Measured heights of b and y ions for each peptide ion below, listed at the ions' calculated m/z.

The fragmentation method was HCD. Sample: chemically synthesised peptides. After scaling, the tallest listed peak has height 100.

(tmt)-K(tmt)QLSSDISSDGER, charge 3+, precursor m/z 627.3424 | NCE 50
175.1190	92	y1
181.0951	2	y3++
294.2177	14	b1++
304.1616	5	y2
358.2470	20	b2++
361.1830	100	y3
414.7890	8	b3++
458.3050	10	b4++
476.2100	4	y4
501.8210	5	b5++
559.3345	64	b6++
563.2420	5	y5
587.4281	10	b1
615.8765	2	b7++
650.2740	9	y6
715.4867	4	b2
763.3581	21	y7
878.3850	2	y8
965.4171	2	y9
1052.4491	5	y10
1117.6617	5	b6
1165.5331	2	y11

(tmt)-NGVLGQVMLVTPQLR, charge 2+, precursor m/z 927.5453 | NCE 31
175.1190	36	y1
288.2030	6	y2
344.2131	39	b1
401.2346	38	b2
500.3030	100	b3
513.3143	48	y4
613.3871	61	b4
614.3621	43	y5
670.4086	21	b5
713.4304	20	y6
798.4671	39	b6
826.5145	17	y7
897.5355	40	b7
957.5550	34	y8
1028.5760	25	b8
1056.6234	23	y9
1141.6600	21	b9
1184.6820	10	y10
1240.7285	23	b10
1241.7035	43	y11
1341.7761	13	b11
1354.7875	29	y12
1453.8560	3	y13
1510.8774	6	y14

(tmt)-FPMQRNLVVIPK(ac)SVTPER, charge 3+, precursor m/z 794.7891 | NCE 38
175.1190	53	y1
377.2386	52	b1
401.2143	17	y3
445.2494	13	b5++
478.2640	30	y8++
502.2620	20	y4
534.8060	5	y9++
558.8129	21	b7++
601.3304	5	y5
605.3318	11	b3
608.3471	55	b8++
657.8813	88	b9++
688.3624	21	y6
714.4233	54	b10++
733.3904	10	b4
848.0025	8	b12++
858.4680	12	y7
891.5185	14	b13++
941.0527	8	b14++
955.5208	100	y8
991.5765	5	b15++
1003.5644	44	y17++
1068.6047	22	y9
1104.6243	8	b17++
1167.6732	19	y10
1215.6870	5	b8
1266.7416	7	y11
1314.7554	4	b9
1427.8395	9	b10

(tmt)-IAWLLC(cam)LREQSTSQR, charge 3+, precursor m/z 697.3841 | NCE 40
175.1190	98	y1
246.1323	13	y4++
303.1775	9	y2
343.2543	78	b1
390.2096	13	y3
414.2914	68	b2
491.2572	11	y4
552.7914	8	y9++
578.2892	22	y5
600.3707	100	b3
628.3810	10	b8++
632.8068	5	y10++
692.9023	6	b9++
706.3478	31	y6
713.4548	81	b4
745.8908	12	y12++
756.9315	5	b10++
800.4476	10	b11++
826.5388	41	b5
835.3904	38	y7
838.9305	13	y13++
850.9714	7	b12++
874.4490	37	y14++
894.4874	7	b13++
958.5167	15	b14++
986.5695	15	b6
1099.6536	7	b7

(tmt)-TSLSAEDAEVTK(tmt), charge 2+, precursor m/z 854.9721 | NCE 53
331.2179	100	b1
376.2757	13	y1
418.2499	94	b2
477.3234	8	y2
531.3340	30	b3
618.3660	28	b4
689.4031	5	b5
818.4457	5	b6
933.4727	11	b7

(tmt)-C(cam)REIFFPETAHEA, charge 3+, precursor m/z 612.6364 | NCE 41
273.6546	4	b2++
338.1759	11	b3++
356.1565	11	y3
390.2009	2	b1
394.7180	7	b4++
468.2522	28	b5++
541.7864	66	b6++
546.3019	2	b2
590.3127	22	b7++
654.8340	100	b8++
675.3445	4	b3
705.3579	44	b9++
740.8765	13	b10++
754.3366	2	y7
788.4286	3	b4
935.4970	13	b5
1082.5654	22	b6
1308.6608	6	b8
1409.7085	2	b9

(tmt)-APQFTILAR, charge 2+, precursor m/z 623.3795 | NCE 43
175.1190	100	y1
246.1561	13	y2
301.2073	95	b1
359.2401	13	y3
398.2601	4	b2
472.3242	10	y4
526.3187	52	b3
573.3719	13	y5
673.3871	33	b4
720.4403	18	y6
774.4348	49	b5
848.4988	14	y7
887.5188	17	b6
945.5516	77	y8
1000.6029	4	b7

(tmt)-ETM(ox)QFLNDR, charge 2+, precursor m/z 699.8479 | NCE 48
175.1190	100	y1
290.1459	6	y2
359.2128	32	b1
404.1888	3	y3
460.2605	20	b2
517.2729	6	y4
607.2959	5	b3
664.3413	4	y5
735.3544	3	b4
792.3999	8	y6

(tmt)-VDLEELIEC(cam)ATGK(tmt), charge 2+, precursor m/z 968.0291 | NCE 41
329.2386	26	b1
376.2757	19	y1
433.2972	31	y2
444.2656	100	b2
534.3448	25	y3
557.3496	20	b3
605.3820	16	y4
686.3922	41	b4
765.4127	20	y5
815.4348	67	b5
894.4553	18	y6
928.5189	38	b6
1007.5393	9	y7
1041.6029	13	b7
1120.6234	5	y8
1170.6455	9	b8
1249.6660	3	y9
1330.6761	3	b9
1378.7085	2	y10
1401.7133	1	b10
1491.7926	2	y11
1606.8196	1	y12

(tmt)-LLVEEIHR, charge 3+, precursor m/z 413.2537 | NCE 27
156.5926	5	y2++
175.1190	18	y1
213.1346	12	y3++
277.6559	6	y4++
312.1779	36	y2
342.1772	7	y5++
343.2543	27	b1
391.7114	3	y6++
425.2619	34	y3
456.3383	100	b2
532.3211	2	b7++
554.3045	47	y4
555.4067	58	b3
683.3471	44	y5
684.4493	27	b4
782.4155	2	y6
813.4919	22	b5
926.5760	3	b6

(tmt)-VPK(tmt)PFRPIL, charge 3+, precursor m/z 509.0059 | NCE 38
132.1019	3	y1
245.1860	2	y2
329.2386	47	b1
342.2387	7	y3
392.2783	64	b3++
498.3398	2	y4
514.3389	13	b5++
550.3631	2	y7++
592.3894	5	b6++
598.8895	100	y8++
742.4610	9	y6
1196.7717	2	y8

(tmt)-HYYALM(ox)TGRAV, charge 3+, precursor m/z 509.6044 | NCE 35
118.0863	2	y1
184.1182	2	b1++
189.1234	1	y2
252.1505	1	y5++
265.6499	18	b2++
325.6682	4	y6++
347.1815	51	b3++
367.2291	76	b1
382.2102	4	y7++
382.7001	55	b4++
402.2459	29	y4
439.2421	4	b5++
503.2936	72	y5
530.2924	100	b2
650.3290	51	y6
693.3558	43	b3
763.4131	20	y7
764.3929	70	b4
834.4502	11	y8
877.4769	9	b5

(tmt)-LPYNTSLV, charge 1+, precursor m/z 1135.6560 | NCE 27
343.2543	84	b1
440.3070	6	b2
603.3704	19	b3
717.4133	30	b4
793.4091	100	y7
818.4610	31	b5
905.4930	36	b6
1018.5771	53	b7

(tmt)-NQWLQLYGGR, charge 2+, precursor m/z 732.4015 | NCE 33
175.1190	66	y1
232.1404	7	y2
289.1619	34	y3
344.2131	98	b1
452.2252	43	y4
472.2717	98	b2
496.7693	6	y8++
565.3093	36	y5
658.3510	96	b3
693.3679	40	y6
771.4351	75	b4
806.4519	41	y7
899.4937	100	b5
992.5312	40	y8
1012.5778	53	b6
1120.5898	29	y9
1175.6411	17	b7
1289.6840	18	b9